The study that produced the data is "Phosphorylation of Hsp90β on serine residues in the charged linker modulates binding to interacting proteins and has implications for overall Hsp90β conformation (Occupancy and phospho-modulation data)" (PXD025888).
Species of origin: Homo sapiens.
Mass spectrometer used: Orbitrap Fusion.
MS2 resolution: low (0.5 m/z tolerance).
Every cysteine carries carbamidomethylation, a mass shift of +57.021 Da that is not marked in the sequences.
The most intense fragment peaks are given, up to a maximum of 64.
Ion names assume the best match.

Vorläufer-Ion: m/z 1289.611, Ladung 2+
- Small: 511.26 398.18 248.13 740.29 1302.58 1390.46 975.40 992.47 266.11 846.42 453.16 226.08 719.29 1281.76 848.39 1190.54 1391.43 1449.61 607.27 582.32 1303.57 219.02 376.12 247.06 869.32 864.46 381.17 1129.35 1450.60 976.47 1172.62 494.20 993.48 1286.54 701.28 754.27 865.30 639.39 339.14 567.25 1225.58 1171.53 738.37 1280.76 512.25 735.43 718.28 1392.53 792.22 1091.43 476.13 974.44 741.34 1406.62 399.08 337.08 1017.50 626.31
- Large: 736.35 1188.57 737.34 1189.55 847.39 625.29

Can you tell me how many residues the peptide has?
It contains 21 residues.

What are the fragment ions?
398.18	y(3)
511.26	y(4)
639.39	y(5)
736.35	y(6)
864.46	y(7)
992.47	y(8)
1188.57	y(10)
1302.58	y(11)
1449.61	y(12)
247.06	b(2)
376.12	b(3)
625.29	b(5)
740.29	b(6)
869.32	b(7)
1129.35	b(9)
1390.46	b(11)
266.11	y(2)-H2O
381.17	y(3)-NH3
718.28	y(6)-H2O
719.29	y(6)-NH3
847.39	y(7)-NH3
974.44	y(8)-H2O
975.40	y(8)-NH3
1171.53	y(10)-NH3
607.27	b(5)-H2O
219.02	a(2)
846.42	y(7)-H2O or y(14)-H2O²⁺
1280.76	prec-H2O²⁺
399.08	y(3) 13C
626.31	b(5) 13C
737.34	y(6) 13C
741.34	b(6) 13C
848.39	y(7)-NH3 13C
976.47	y(8)-NH3 13C
993.48	y(8) 13C
1189.55	y(10) 13C
1303.57	y(11) 13C
1391.43	b(11) 13C
1450.60	y(12) 13C

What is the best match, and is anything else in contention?
1) DMEK[Label:13C(6)15N(2)]LDEMEFNPVQQPQLNEK[Label:13C(6)15N(2)] (secure)

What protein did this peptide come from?
WW domain-binding protein 11 (WBP11, Q9Y2W2), residues 56 to 76.

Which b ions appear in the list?
b2, b3, b5, b6, b7, b9 and b11.

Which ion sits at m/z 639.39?
That's y(5) at m/z 639.39, in other words the last 5 residues (QLNEK), charge 1+.